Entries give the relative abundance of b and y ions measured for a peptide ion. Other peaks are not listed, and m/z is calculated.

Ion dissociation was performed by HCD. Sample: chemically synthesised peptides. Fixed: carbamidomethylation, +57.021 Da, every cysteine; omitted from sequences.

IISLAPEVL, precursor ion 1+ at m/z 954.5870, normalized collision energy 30
132.102	3	y1
227.175	14	b2
231.170	13	y2
314.207	26	b3
360.213	4	y3
427.292	7	b4
457.266	100	y4
498.329	13	b5
528.303	13	y5
595.381	1	b6
724.424	11	b7
823.492	4	b8

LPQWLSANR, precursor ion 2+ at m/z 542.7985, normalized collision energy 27
175.119	1	y1
211.144	7	b2
289.162	1	y2
339.203	5	b3
360.199	4	y3
437.730	5	y7^2
447.231	19	y4
486.257	100	y8^2
525.282	7	b4
560.315	21	y5
638.366	3	b5
746.394	29	y6
874.453	18	y7
971.506	4	y8

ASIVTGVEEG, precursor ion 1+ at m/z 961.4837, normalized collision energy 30
159.076	13	b2
205.082	11	y2
272.160	100	b3
334.124	39	y3
371.229	81	b4
433.193	7	y4
472.277	39	b5
490.214	13	y5
529.298	72	b6
591.262	54	y6
628.366	43	b7
690.330	11	y7
757.409	15	b8

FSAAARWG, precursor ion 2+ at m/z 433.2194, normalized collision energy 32
235.108	15	b2
262.119	5	y2
418.220	4	y3
489.257	28	y4
560.294	55	y5
631.331	100	y6
718.363	96	y7

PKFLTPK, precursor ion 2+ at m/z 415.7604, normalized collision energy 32
147.113	14	y1
226.155	45	b2
244.166	100	y2
345.213	26	y3
367.234	9	y6^2
373.223	11	b3
458.297	7	y4
486.307	3	b4
587.355	17	b5
605.366	54	y5
733.461	30	y6

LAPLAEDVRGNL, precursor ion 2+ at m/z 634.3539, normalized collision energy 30
132.102	4	y1
185.128	8	b2
282.181	15	b3
395.265	2	b4
459.267	3	y4
466.302	1	b5
493.767	1	y9^2
542.293	100	y10^2
558.336	16	y5
577.812	5	y11^2
673.363	10	y6
802.405	18	y7
873.442	61	y8
986.527	18	y9
1083.579	13	y10